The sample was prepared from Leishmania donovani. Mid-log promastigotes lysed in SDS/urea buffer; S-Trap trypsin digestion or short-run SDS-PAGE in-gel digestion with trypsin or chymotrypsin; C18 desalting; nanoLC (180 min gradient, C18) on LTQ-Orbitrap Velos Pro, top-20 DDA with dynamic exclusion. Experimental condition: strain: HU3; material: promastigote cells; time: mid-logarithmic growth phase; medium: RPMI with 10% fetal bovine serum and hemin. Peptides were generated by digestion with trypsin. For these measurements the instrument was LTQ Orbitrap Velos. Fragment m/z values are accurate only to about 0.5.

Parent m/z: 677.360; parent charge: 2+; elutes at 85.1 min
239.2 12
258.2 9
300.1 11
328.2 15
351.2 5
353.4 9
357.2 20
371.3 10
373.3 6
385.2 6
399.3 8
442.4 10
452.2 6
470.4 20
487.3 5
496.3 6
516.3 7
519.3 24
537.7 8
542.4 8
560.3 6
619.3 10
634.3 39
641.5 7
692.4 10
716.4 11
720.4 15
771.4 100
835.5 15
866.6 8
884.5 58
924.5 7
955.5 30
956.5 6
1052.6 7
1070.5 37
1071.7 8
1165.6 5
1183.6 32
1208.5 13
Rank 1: AVIDAIHDGSLDK
ID confidence: 99%
PTMs: none
Molecular formula: C58H96N16O21
Calculated mass: 1352.6936 Da
Cleavages seen: 7 of 12
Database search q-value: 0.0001
Neutral mass: 1352.705 Da
Ion assignments: 357.2 y3-H2O, 371.3 a4, 399.3 b4, 452.2 b5-H2O, 470.4 b5, 519.3 y5, 634.3 y6, 720.4 b7, 771.4 y7, 835.5 b8, 866.6 y8-H2O, 884.5 y8, 955.5 y9, 956.5 y9 iso1, 1052.6 y10-H2O, 1070.5 y10, 1071.7 y10 iso1, 1165.6 y11-H2O, 1183.6 y11